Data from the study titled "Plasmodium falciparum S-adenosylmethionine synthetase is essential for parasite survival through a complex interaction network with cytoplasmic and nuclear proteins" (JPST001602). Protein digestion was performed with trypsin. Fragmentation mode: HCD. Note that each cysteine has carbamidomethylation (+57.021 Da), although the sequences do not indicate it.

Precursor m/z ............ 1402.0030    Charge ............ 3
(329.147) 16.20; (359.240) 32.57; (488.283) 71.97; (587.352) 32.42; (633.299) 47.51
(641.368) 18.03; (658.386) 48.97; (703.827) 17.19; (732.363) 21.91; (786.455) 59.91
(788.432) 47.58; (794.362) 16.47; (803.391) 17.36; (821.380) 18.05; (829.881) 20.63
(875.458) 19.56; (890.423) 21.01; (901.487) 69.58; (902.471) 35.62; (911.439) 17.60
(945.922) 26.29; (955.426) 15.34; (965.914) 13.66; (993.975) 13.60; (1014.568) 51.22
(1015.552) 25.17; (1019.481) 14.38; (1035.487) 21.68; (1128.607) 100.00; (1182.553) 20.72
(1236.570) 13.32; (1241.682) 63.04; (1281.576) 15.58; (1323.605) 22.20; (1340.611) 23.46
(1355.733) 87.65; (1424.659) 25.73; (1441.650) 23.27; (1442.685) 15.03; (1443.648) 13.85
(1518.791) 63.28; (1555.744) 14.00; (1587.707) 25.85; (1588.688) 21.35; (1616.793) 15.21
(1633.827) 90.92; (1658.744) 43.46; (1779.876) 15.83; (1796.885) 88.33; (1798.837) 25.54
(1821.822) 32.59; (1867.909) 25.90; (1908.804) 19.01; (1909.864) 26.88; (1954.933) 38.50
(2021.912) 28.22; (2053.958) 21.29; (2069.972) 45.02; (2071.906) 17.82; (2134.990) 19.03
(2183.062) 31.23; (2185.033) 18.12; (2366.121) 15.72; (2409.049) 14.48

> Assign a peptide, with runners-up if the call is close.
KVEGNLFSCGSGSTYAYSILDSAYDYNLNLDQAVELAR, 0.99

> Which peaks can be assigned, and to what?
1128.61 = y10; 1633.83 = y14; 1796.89 = y15; 1355.73 = y12; 488.28 = y4; 901.49 = y8; 1518.79 = y13; 1241.68 = y11; 786.46 = y7; 1014.57 = y9; 658.39 = y6; 788.43 = b7; 2069.97 = y18; 1658.74 = b16; 1954.93 = y17; 1821.82 = b17; 359.24 = y3; 587.35 = y5; 2183.06 = y19; 2021.91 = b19; 945.92 = b18-H2O++; 1867.91 = y16; 1587.71 = b15; 1424.66 = b14; 1323.61 = b13; 1035.49 = b9; 890.42 = y15-NH3++; 829.88 = b16++; 875.46 = b8; 2134.99 = b20; 821.38 = b16-NH3++; 641.37 = b6; 703.83 = b14-H2O++; 794.36 = b15++; 1779.88 = y15-NH3; 2366.12 = y21-NH3; 1616.79 = y14-NH3; 1236.57 = b12

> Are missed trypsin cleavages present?
1 (after K1).

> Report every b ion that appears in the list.
b6, b7, b8, b9, b12, b13, b14, b15, b16, b17, b19 and b20.

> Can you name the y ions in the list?
y3, y4, y5, y6, y7, y8, y9, y10, y11, y12, y13, y14, y15, y16, y17, y18 and y19.